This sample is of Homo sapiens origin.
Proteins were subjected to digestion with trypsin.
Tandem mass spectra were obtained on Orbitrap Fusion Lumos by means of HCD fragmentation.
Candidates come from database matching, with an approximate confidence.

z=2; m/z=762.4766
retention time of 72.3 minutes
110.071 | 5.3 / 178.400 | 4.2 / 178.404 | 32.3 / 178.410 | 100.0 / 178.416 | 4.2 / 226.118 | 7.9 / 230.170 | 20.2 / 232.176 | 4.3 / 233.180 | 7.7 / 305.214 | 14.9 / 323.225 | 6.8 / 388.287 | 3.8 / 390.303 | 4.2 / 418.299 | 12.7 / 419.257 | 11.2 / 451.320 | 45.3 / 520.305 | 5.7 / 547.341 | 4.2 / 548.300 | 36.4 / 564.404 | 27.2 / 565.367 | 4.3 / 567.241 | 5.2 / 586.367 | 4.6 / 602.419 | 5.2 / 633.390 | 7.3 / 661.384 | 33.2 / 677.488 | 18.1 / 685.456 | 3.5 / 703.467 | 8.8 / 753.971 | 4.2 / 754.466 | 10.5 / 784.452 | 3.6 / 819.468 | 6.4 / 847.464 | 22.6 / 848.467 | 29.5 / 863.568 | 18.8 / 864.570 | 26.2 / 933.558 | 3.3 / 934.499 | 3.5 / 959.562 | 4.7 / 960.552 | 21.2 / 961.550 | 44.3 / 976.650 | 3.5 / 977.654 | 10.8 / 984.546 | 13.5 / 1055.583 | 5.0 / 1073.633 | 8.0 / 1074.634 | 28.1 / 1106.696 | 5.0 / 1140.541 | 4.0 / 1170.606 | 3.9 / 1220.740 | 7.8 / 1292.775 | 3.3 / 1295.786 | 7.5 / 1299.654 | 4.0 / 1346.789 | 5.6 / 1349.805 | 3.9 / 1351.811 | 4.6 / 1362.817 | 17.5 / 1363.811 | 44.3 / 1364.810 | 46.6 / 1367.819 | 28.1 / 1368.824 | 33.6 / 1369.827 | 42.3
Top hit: [+304.2071]-NEIWLLK[+304.2071]
Assignment confidence: very high, 99%
PTMs: a TMTpro tag on the N-terminus and a TMTpro tag on K7
Calculated monoisotopic mass: 1522.9368 Da
Error: +1.2 ppm
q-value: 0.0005
Protein match: Heme-binding protein 1 (HEBP1, Q9NRV9)
Position in protein: 182-188
Measured neutral mass: 1522.939 Da
Order not fixed by the main ion series: none
Peak annotations: 305.21 -> intact tag, 419.26 -> b1, 451.32 -> y1, 520.31 -> a2, 548.30 -> b2, 564.40 -> y2, 633.39 -> a3, 661.38 -> b3, 677.49 -> y3, 819.47 -> a4, 847.46 -> b4, 863.57 -> y4, 960.55 -> b5, 976.65 -> y5, 1073.63 -> b6